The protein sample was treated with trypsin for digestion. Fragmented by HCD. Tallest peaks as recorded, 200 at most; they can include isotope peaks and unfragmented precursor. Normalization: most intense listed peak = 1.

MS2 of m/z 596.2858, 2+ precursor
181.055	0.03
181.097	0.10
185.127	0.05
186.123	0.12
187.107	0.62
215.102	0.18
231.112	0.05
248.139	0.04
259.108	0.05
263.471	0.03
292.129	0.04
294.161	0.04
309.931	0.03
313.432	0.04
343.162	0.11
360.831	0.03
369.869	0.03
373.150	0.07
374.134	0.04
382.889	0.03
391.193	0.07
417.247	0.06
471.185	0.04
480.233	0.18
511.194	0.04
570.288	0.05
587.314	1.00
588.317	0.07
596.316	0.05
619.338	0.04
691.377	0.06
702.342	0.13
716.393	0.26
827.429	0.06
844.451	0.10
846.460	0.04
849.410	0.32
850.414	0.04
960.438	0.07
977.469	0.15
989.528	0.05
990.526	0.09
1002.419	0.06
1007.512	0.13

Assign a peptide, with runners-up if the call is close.
DVQFDPVTDR
Confidence in the match: very strong, 99%

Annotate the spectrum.
391.193 = y3 +TDR | 587.314 = y5 +PV | 294.161 = y5^2 | 702.342 = y6 +D | 849.410 = y7 +F | 977.469 = y8 +Q | 215.102 = b2 +DV | 343.162 = b3 +Q | 570.288 = y5-NH3 | 960.438 = y8-NH3 | 480.233 = y8-H2O^2 | 187.107 = a2 | 588.317 = y5+i | 850.414 = y7+i
Probably co-isolated: LAYQEGLIER (2+), giving 185.127 = b2 | 417.247 = y3 | 716.393 = y6 | 844.451 = y7 | 1007.512 = y8